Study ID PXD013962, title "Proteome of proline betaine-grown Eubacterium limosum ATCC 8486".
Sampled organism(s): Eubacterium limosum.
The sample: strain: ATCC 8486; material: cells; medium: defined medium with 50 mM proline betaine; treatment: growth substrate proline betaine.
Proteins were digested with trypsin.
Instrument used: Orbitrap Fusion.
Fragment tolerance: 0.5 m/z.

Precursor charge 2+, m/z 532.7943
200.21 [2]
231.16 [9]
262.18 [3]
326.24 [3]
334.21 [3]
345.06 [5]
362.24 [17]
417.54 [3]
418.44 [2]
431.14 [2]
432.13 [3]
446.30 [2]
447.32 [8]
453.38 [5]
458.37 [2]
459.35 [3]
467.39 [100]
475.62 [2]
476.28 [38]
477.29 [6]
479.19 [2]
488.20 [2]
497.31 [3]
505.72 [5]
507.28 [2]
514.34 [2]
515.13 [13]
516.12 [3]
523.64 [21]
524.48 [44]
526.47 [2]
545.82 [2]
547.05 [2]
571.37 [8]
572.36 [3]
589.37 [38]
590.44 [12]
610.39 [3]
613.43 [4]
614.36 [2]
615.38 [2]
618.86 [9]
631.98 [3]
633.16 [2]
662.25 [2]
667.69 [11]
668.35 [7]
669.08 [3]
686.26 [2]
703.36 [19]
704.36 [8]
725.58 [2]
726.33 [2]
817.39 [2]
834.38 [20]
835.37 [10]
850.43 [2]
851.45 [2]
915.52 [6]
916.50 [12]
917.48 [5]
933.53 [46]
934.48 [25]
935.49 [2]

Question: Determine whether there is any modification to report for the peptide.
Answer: No, there is none to report.

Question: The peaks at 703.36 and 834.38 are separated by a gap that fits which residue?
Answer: A gap of 131.02 fits methionine (M), residue mass 131.04.

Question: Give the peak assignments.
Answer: 231.16 y_2; 362.24 y_3; 476.28 y_4; 589.37 y_5; 703.36 b_6; 834.38 b_7; 933.53 b_8; 571.37 b_5-H2O; 817.39 b_7-NH3; 915.52 b_8-H2O; 916.50 b_8-NH3; 523.64 precursor-H2O++; 477.29 y_4 isotope; 590.44 y_5 isotope; 704.36 b_6 isotope; 835.37 b_7 isotope; 917.48 b_8-NH3 isotope; 934.48 b_8 isotope

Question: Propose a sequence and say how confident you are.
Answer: TINFLNMVL (firm, 99%)

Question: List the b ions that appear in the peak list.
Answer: b6, b7 and b8.

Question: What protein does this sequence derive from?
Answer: Amino acid ABC transporter ATP-binding protein (PTZ04_20800, A0ABT5UWH0), residues 234 to 242; it is shared, with other genes numbering 1.

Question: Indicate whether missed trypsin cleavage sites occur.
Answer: No site was missed.